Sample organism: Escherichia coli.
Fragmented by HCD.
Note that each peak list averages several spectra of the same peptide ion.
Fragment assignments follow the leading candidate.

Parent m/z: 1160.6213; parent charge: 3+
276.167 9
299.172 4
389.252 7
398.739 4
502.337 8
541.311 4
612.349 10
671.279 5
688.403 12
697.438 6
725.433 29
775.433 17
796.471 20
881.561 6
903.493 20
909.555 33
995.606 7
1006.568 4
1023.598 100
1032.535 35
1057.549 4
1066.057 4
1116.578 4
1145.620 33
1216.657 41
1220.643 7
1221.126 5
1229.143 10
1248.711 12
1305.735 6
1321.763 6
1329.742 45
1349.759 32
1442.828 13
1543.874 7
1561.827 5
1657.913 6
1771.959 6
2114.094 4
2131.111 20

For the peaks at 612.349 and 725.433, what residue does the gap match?
The gap amounts to 113.084; the matching residue is leucine or isoleucine (L/I) at residue mass 113.084.

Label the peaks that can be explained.
276.167 y2+ +TR; 389.252 y3+ +L; 502.337 y4+ +L; 688.403 y6+ +GE; 775.433 y7+ +S; 903.493 y8+ +Q; 1032.535 y9+ +E; 1145.620 y10+ +L; 1216.657 y11+ +A; 1329.742 y12+ +L; 1442.828 y13+ +I; 1543.874 y14+ +T; 1657.913 y15+ +N; 1771.959 y16+ +N; 2131.111 y19+ +PDF; 1066.057 y19++; 1116.578 y20++ +T; 1229.143 y22++ +PQ; 541.311 b5+; 612.349 b6+ +A; 725.433 b7+ +I; 796.471 b8+ +A; 398.739 b8++; 909.555 b9+ +L; 1023.598 b10+ +N; 1248.711 b12+ +PQ; 1349.759 b13+ +T; 1561.827 b15+ +PD; 2114.094 y19-NH3+; 1057.549 y19-NH3++; 1006.568 b10-NH3+; 697.438 a7+; 881.561 a9+; 995.606 a10+; 1321.763 a13+; 299.172 int ALN

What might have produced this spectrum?
RAEIAAIALNPQTPDFNNTILALEQSGELLTR, very strong, 99%